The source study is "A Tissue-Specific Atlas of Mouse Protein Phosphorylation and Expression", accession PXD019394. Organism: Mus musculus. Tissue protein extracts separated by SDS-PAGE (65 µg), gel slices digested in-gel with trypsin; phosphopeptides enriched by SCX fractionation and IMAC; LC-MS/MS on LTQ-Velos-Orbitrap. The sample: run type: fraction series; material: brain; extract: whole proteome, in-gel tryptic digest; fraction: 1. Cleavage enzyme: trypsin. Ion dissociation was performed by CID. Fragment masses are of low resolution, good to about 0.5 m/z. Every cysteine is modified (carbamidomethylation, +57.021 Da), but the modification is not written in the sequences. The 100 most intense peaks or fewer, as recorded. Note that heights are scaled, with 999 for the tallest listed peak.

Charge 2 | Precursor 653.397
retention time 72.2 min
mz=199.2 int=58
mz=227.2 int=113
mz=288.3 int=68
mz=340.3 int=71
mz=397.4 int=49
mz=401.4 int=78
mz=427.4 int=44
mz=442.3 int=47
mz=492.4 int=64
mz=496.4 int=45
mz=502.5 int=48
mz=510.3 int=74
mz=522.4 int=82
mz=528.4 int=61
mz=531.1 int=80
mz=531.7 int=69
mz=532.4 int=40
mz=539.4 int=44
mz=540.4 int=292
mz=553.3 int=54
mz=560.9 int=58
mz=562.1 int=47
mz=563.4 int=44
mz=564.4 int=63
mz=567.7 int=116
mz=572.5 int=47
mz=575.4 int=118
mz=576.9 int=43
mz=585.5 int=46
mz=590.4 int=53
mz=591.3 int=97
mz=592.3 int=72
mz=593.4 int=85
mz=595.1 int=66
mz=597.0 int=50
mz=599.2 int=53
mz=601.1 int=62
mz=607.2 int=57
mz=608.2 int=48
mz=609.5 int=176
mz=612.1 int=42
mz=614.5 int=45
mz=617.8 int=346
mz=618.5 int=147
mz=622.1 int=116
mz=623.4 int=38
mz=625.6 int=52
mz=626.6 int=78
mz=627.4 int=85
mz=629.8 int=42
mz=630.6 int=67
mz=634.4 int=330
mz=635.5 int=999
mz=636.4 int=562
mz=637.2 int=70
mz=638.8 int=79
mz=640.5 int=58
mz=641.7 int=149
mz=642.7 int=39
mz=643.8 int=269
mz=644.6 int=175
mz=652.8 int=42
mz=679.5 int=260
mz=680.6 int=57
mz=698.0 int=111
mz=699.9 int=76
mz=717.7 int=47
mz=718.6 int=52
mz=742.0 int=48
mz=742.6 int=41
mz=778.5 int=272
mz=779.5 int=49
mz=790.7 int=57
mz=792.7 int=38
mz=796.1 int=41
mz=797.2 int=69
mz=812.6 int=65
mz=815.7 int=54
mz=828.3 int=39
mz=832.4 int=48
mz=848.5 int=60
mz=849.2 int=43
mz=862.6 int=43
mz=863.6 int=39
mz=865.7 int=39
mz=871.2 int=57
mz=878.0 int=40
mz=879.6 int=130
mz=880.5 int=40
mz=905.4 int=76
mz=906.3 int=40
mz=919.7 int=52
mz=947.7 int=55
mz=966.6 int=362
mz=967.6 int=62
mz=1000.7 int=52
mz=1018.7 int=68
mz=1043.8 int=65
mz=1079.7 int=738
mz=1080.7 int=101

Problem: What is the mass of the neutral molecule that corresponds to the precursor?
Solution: 1304.779 Da, the result of (m/z minus 1.00728) times 2.

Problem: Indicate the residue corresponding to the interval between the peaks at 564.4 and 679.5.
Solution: Difference 115.1, in line with aspartate (D) (residue mass 115.0).

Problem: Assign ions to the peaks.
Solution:
288.3  y2
401.4  y3
564.4  y4
679.5  y5
778.5  y6
879.6  y7
966.6  y8
1079.7  y9
540.4  y9²⁺
227.2  b2
340.3  b3
427.4  b4
528.4  b5
627.4  b6
742.6  b7
1018.7  b9
609.5  b6-H2O
199.2  a2
680.6  y5 13C
779.5  y6 13C
880.5  y7 13C
967.6  y8 13C
1080.7  y9 13C

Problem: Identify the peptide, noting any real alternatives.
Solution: IIISTVDYLLR - fairly confident, 90%

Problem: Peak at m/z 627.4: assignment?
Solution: At m/z 627.4 the ion is b6, which denotes the first 6 residues (IIISTV), charge 1+.

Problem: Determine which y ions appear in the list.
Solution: y2, y3, y4, y5, y6, y7, y8 and y9.

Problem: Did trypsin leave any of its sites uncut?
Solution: The peptide contains none.